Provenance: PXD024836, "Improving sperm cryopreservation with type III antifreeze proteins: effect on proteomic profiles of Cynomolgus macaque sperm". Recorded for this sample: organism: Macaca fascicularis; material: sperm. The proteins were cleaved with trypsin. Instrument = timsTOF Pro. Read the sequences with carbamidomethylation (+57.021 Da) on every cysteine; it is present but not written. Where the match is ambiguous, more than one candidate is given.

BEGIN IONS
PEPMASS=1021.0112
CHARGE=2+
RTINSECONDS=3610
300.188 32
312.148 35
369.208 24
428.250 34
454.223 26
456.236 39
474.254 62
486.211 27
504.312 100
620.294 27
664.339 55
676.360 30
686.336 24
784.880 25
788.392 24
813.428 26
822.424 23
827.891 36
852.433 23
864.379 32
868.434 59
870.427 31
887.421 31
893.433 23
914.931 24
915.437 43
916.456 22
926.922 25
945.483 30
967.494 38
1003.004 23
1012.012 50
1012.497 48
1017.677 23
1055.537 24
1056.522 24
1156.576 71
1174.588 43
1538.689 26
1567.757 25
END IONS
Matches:
#1 VLSSSPVDTTSVGFCPIFK - 0.90
Formula: C92H145N21O29S | Calculated monoisotopic mass: 2040.0238 Da | Precursor error: -7.8 ppm | Explained intensity: 51% | Backbone bonds with an ion: 9 of 18 | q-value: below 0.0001 | Order not shown by the fragments: V1-L2, P6-V7, D8-S11, G13-F14, P16-K19
Labelled peaks: b3 at 300.188, b4-H2O at 369.208, b5-H2O at 456.236, b5 at 474.254, y4 at 504.312, y11-NH3²⁺ at 620.294, y5 at 664.339, y12²⁺ at 686.336, y15²⁺ at 827.891, y7 at 868.434, y17²⁺ at 914.931, y17²⁺+i at 915.437, y8 at 967.494, parent-H2O²⁺ at 1012.012, parent-NH3²⁺ at 1012.497, b11-H2O at 1056.522, y14 at 1567.757